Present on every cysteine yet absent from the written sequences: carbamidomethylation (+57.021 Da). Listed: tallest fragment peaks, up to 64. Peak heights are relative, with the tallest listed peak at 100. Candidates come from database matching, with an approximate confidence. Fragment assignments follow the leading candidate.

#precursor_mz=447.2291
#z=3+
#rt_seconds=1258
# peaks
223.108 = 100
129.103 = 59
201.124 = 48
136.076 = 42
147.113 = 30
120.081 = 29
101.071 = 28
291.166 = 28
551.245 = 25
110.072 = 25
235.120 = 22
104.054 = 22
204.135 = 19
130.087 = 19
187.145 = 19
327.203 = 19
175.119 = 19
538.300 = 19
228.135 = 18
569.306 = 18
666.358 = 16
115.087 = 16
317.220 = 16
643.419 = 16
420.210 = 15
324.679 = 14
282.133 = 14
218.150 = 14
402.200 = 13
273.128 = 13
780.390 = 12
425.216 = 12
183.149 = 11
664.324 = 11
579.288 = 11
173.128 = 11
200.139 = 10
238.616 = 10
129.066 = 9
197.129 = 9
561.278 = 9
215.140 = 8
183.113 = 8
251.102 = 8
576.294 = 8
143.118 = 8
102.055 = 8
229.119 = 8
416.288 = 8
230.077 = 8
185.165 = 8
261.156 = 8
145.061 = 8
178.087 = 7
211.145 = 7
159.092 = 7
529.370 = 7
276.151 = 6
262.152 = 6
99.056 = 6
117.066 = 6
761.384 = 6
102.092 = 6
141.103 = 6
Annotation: 102.055: imm E; 104.054: imm M; 110.072: imm H; 117.066: a2; 129.103: y1-H2O; 130.087: y1-NH3; 145.061: b2; 147.113: y1; 204.135: y2; 291.166: y3; 402.200: y4-H2O; 420.210: y4; 551.245: y5; 561.278: b6-H2O; 579.288: b6; 664.324: y6; 761.384: y7
Shortlist:
#1 GSPHSLPLMESGK | 0.99
Mods: none | Chemical formula: C57H94N16O19S | Precursor mass error: +3.9 ppm | Intensity explained: 30% | Cleavages seen: 8 of 12 | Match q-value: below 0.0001 | Precursor neutral mass: 1338.665 Da | Residues whose order the peaks leave open: G1-S2, P3-L6

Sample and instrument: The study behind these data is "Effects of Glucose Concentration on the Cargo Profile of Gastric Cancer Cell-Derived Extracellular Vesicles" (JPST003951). The specimen is from Mus musculus. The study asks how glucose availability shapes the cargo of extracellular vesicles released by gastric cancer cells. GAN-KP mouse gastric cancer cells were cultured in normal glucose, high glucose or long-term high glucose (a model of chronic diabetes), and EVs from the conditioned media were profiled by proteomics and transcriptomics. Recorded for this sample: strain: GAN-KP gastric cancer cells; material: extracellular vesicles from conditioned medium. The protease here was trypsin. Measurements were performed with Q Exactive as the instrument.